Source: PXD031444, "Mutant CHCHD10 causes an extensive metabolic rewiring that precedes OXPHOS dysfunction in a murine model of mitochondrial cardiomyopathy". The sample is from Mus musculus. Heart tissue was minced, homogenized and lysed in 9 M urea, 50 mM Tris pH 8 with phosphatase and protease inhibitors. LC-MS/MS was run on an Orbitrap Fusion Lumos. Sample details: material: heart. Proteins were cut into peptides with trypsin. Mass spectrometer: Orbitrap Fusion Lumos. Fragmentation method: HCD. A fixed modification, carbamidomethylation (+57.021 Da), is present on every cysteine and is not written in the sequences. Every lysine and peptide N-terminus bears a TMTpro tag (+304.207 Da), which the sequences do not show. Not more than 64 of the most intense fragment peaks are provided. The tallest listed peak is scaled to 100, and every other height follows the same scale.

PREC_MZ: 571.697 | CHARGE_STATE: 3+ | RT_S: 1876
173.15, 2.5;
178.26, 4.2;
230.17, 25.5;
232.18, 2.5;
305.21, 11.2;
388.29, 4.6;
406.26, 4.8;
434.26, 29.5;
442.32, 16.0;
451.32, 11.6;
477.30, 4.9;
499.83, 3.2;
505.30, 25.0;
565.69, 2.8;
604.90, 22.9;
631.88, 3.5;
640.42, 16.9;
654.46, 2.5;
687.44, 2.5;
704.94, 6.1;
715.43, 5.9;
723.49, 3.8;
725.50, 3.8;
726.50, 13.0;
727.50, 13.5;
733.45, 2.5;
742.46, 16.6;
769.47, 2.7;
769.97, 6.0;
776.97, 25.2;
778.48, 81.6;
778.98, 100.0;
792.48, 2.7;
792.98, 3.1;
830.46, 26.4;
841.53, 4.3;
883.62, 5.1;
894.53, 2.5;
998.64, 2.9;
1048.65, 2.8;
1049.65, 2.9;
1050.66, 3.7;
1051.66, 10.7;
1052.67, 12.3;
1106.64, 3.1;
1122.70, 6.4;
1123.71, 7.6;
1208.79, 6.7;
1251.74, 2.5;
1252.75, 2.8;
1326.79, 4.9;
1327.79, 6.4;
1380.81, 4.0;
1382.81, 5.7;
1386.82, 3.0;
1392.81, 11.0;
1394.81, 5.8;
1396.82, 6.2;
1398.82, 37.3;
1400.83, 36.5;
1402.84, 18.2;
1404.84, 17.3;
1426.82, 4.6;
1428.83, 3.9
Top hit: EAPLDKK
Confidence: 0.70
Close rivals: EAPIDKK (0.25)
Ions assigned for the first candidate: 434.26 b1; 830.46 b5; 505.30 b2; 604.90 y5^2; 640.42 y6^2; 442.32 y2^2; 451.32 y1; 305.21 tag ion; 1208.79 y5; 715.43 b4; 883.62 y2; 477.30 a2; 406.26 a1; 631.88 b6^2; 499.83 y3^2; 998.64 y3; 565.69 precursor-H2O^3; 687.44 a4